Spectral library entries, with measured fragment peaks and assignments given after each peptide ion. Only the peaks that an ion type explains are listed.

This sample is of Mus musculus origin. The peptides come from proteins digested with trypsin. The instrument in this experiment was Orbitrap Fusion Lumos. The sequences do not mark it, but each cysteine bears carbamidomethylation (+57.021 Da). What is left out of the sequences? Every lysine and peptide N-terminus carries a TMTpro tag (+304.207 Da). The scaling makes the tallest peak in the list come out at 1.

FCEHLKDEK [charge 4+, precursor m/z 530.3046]
(102.055, 0.18) imm E / (110.072, 1.00) imm H / (120.081, 0.05) imm F / (305.217, 0.26) tag ion / (439.715, 0.27) b4++ /
(451.323, 0.38) y1 / (452.285, 0.15) b1 / (562.350, 0.10) y2-H2O / (564.351, 0.17) y4++ / (580.371, 0.13) y2 /
(612.317, 0.19) b2 / (620.895, 0.11) y5++ / (689.424, 0.06) y6++ / (695.393, 0.14) y3 / (713.370, 0.15) a3 /
(741.358, 0.49) b3 / (878.418, 0.10) b4
ID confidence: 99%